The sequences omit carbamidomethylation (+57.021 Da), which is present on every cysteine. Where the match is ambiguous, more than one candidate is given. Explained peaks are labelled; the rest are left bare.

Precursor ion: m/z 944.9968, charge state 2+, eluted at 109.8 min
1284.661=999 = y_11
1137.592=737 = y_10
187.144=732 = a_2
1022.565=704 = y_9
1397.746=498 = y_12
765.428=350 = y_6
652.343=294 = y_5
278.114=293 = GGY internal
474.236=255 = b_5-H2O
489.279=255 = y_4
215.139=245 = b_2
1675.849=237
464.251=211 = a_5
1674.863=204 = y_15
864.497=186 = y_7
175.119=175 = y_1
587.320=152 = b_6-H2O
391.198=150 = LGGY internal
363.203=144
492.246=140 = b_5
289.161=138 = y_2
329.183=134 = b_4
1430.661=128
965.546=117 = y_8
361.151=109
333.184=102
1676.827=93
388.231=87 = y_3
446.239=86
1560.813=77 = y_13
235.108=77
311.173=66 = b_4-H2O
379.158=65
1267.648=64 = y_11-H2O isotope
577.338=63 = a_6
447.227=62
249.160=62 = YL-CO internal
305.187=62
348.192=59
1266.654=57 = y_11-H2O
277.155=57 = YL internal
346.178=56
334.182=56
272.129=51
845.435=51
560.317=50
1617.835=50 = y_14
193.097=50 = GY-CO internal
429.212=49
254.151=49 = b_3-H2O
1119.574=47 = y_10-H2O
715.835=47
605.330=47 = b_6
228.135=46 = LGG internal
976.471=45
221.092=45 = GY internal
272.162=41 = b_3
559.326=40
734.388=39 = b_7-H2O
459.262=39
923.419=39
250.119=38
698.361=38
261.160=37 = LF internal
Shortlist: {"TLGGYLFDGTVLYTVNR": "99%"}
Modifications: none | Monoisotopic mass: 1887.9731 Da | Precursor mass error: +3.2 ppm | Taxon: Bombyx mori | Residues whose order the peaks leave open: T1-L2

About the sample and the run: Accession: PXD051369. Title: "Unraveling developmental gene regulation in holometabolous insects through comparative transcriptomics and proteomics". Derived from Bombyx mori. Sample conditions: material: whole animal; time: egg, freshly laid (white); stage: egg. Digest: trypsin. Mass spectrometer: Orbitrap Exploris 480. Fragmentation method: HCD.